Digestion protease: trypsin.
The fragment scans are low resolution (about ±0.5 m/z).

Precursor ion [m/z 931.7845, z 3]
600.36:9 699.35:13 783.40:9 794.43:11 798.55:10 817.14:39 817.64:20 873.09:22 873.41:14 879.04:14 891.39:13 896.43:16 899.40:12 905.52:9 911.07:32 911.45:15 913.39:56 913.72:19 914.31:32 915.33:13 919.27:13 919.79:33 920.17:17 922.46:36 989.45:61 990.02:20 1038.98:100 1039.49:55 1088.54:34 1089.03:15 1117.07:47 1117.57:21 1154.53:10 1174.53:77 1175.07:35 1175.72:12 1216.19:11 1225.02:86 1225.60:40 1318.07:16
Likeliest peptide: GTGETN(+0.98)GVVNFEQESDSAPVKVTGEIK
Conf.: likely, 80%
Not ruled out: other - unlikely, 20%
Measured neutral mass: 2792.332 Da
Assigned peaks:
mz,ion
600.36,b7-H2O
699.35,b8-H2O
794.43,y15^2
817.14,y23^3
873.41,y8
989.45,y18^2
1038.98,y19^2
1088.54,y20^2
1117.07,y21^2
1174.53,b23^2 or y22^2
1216.19,y23-H2O^2
1225.02,y23^2
1318.07,y25^2